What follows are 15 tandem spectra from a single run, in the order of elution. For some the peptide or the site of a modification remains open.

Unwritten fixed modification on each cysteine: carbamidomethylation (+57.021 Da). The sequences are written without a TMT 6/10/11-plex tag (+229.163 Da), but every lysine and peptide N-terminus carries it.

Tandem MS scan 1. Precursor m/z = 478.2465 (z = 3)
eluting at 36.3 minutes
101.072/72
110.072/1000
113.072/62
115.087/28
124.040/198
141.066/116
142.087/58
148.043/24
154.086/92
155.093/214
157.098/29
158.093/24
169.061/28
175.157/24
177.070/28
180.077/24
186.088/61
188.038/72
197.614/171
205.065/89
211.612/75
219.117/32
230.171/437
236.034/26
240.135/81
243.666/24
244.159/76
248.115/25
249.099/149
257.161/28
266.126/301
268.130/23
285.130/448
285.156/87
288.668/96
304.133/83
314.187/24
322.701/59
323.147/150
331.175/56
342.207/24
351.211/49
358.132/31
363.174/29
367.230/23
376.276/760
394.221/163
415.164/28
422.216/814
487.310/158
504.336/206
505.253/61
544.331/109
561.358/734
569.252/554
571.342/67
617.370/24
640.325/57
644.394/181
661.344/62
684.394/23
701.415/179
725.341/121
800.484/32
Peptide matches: unassigned
Observed mass: 1431.718 Da

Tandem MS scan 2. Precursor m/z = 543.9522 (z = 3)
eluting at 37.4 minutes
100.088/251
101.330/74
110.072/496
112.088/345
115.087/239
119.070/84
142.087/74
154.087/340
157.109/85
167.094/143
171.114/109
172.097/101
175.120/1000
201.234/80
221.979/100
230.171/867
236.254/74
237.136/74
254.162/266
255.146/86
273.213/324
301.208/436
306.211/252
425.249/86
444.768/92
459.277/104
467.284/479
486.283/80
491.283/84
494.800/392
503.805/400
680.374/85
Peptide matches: none found
Observed mass: 1628.835 Da

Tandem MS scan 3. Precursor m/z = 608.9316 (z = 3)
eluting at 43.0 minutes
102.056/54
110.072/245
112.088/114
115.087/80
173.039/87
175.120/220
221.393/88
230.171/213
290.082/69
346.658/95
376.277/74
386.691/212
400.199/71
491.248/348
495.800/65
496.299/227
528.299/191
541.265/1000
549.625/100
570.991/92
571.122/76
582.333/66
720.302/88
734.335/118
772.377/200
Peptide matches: no reliable match
Observed mass: 1823.773 Da

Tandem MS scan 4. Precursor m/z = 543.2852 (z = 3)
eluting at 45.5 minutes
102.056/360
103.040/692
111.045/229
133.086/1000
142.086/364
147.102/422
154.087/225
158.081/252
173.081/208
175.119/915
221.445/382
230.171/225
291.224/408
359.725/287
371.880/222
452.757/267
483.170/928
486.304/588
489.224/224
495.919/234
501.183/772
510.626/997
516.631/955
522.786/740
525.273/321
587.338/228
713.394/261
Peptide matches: unassigned
Observed mass: 1626.834 Da

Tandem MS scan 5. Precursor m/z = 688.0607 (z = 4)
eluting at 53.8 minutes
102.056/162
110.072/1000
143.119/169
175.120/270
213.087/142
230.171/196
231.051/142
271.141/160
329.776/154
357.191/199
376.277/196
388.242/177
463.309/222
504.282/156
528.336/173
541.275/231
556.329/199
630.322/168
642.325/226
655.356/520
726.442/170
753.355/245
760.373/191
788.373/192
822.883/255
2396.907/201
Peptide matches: no peptide assigned
Observed mass: 2748.214 Da

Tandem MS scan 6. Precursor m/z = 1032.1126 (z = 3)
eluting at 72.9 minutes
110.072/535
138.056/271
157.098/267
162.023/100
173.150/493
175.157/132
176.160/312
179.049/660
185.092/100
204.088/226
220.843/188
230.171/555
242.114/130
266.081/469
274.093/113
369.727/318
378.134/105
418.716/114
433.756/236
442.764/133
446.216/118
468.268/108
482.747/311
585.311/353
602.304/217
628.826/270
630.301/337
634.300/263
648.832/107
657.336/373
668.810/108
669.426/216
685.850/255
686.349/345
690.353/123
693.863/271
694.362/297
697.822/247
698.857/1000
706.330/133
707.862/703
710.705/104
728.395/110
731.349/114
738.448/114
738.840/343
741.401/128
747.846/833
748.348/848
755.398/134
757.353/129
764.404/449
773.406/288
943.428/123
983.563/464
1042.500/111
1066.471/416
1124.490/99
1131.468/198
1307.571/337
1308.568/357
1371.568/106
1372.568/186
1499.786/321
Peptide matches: no confident match
Observed mass: 3093.316 Da

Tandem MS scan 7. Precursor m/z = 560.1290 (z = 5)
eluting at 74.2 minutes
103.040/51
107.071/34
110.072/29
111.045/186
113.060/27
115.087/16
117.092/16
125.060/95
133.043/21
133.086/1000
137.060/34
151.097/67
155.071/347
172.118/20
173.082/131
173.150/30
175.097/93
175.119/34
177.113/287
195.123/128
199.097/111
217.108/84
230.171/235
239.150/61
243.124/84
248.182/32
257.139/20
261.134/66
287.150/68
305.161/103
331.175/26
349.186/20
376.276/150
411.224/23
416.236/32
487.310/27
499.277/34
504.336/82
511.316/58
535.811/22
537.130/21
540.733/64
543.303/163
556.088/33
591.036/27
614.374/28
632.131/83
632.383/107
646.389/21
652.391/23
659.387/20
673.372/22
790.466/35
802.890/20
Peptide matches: no peptide assigned
Observed mass: 2795.609 Da

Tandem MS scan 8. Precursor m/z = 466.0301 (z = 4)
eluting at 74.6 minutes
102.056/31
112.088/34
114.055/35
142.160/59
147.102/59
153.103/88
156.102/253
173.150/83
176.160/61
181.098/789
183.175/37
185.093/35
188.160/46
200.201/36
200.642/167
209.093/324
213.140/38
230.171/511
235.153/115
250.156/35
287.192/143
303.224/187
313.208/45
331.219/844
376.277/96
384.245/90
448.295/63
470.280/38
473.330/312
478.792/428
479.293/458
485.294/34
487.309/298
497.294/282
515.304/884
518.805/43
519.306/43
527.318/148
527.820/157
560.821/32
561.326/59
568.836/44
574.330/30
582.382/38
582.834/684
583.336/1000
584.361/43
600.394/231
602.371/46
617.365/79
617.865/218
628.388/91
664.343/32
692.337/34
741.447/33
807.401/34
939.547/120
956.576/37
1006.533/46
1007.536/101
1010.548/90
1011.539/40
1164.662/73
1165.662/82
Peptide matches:
#1 TPLRIPM[Oxidation]M[Oxidation]RQK (very weak, 35%)
Observed mass: 1860.091 Da
Explained peaks: 376.277 (y1), 1164.662 (y7), 582.834 (y7++), 331.219 (b1), 527.820 (b7++), 487.309 (y2-NH3), 519.306 (b7-NH3++), 303.224 (a1), 112.088 (R-NH3 immonium), 230.171 (cleaved tag), 1165.662 (y7 13C)

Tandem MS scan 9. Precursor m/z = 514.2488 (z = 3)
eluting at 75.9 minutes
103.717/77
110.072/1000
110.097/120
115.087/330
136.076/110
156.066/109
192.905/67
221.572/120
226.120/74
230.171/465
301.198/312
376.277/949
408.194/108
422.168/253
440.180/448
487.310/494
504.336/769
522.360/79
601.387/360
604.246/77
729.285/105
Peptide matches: unidentified
Observed mass: 1539.725 Da

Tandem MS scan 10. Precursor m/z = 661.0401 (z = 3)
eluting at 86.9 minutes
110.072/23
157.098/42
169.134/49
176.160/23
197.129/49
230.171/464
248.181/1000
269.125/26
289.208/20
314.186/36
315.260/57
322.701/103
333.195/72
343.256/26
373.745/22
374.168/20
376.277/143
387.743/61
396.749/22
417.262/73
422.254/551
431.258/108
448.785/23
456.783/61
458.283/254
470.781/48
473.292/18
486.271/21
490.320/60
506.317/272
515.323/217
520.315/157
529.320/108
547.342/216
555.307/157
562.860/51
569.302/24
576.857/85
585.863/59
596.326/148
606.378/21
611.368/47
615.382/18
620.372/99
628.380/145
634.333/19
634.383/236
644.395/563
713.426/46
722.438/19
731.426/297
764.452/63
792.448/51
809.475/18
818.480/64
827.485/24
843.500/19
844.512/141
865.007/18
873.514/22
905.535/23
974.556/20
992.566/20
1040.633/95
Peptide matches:
#1 LFGLSPFEPWTTK (very weak, 30%)
Observed mass: 1980.098 Da
Explained peaks: 376.277 (y1), 764.452 (y4), 431.258 (y5++), 569.302 (y7++), 343.256 (b1), 490.320 (b2), 547.342 (b3), 844.512 (b6), 843.500 (y5-H2O), 422.254 (y5-H2O++), 315.260 (a1), 230.171 (cleaved tag)

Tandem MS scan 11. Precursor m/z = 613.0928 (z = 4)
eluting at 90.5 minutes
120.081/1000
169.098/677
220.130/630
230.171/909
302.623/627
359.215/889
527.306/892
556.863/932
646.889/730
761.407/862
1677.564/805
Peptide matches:
#1 EPAFSPALQS[Phospho]PKPQGK (moderate, 65%)
#2 EPAFS[Phospho]PALQSPKPQGK (very weak, 10%)
Observed mass: 2448.342 Da
Explained peaks, assuming the first: 556.863 (y6++), 359.215 (b1), 527.306 (b3), 761.407 (b5), 169.098 (internal PA), 120.081 (F immonium), 230.171 (cleaved tag)

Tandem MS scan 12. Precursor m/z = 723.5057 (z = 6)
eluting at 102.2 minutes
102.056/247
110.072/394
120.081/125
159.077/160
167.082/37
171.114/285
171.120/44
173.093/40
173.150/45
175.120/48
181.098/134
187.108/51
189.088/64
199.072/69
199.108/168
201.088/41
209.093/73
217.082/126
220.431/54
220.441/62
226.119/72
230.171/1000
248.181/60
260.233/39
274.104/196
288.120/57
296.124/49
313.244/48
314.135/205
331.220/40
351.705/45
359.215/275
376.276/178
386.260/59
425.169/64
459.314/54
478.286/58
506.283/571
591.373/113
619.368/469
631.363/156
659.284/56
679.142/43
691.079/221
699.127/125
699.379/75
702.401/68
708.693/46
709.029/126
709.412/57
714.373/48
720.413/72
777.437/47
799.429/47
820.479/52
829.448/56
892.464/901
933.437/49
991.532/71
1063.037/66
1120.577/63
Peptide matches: unknown
Observed mass: 4334.991 Da

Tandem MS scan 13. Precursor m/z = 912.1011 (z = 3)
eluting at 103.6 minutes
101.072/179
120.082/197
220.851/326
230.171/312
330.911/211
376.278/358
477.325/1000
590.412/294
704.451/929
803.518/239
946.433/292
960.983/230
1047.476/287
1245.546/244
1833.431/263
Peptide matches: unknown
Observed mass: 2733.281 Da

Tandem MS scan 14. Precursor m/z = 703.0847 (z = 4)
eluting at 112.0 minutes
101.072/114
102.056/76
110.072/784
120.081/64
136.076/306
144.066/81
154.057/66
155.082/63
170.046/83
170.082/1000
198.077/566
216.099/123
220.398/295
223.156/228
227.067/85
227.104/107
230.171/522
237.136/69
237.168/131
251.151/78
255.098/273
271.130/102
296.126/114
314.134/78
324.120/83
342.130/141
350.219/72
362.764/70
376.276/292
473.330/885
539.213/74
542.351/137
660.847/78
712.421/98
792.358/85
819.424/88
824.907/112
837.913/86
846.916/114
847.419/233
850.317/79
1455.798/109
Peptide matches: no peptide assigned
Observed mass: 2808.310 Da

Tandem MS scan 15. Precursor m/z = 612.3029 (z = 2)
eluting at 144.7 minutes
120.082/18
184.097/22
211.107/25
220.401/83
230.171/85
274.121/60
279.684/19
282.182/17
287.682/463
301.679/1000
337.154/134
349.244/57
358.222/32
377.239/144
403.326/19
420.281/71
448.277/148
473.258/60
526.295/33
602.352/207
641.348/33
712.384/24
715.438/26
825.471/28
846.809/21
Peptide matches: no peptide assigned
Observed mass: 1222.591 Da

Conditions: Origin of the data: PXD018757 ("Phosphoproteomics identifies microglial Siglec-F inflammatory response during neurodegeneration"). The sample was sourced from Mus musculus. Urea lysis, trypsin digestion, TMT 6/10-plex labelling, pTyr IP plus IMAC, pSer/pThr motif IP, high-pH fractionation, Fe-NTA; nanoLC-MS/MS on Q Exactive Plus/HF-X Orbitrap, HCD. Sample conditions: method: TMT labelled, phosphopeptide enrichment, LC-MS/MS. Proteins were proteolysed with trypsin. Fragmentation was done with HCD.